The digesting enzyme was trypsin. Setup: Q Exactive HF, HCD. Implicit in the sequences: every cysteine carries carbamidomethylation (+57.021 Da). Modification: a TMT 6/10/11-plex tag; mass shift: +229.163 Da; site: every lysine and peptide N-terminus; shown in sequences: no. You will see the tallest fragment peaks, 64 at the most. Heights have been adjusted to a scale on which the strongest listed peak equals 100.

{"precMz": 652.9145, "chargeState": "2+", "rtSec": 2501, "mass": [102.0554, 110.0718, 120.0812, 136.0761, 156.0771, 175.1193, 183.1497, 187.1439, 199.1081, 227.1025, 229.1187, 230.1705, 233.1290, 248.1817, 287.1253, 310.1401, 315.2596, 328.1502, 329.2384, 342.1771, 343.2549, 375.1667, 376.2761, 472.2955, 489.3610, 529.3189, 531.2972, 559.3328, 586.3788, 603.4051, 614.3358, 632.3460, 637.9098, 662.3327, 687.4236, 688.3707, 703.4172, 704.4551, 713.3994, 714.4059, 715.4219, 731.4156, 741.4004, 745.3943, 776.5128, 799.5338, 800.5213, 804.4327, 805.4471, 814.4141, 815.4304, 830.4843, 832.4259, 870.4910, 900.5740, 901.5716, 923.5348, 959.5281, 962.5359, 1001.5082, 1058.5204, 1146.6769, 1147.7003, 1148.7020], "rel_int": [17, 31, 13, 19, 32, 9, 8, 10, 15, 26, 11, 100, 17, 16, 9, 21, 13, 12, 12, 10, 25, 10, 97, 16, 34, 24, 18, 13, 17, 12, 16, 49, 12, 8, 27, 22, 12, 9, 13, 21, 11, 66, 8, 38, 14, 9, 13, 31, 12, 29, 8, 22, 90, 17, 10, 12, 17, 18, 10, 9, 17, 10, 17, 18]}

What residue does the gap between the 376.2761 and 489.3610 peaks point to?
They sit 113.0849 apart, and that matches leucine or isoleucine (L/I) (residue mass 113.0841).

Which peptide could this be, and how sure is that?
LADSISLK, 0.90

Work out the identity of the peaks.
  230.1705 intact tag
  376.2761 y1
  489.3610 y2
  343.2549 b1
  529.3189 b3
  776.5128 y5
  315.2596 a1

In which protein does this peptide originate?
Sterile alpha motif domain containing 9 like (Samd9l, A0A8I6AKY8), residues 841 to 848; it is shared, with other genes numbering 1.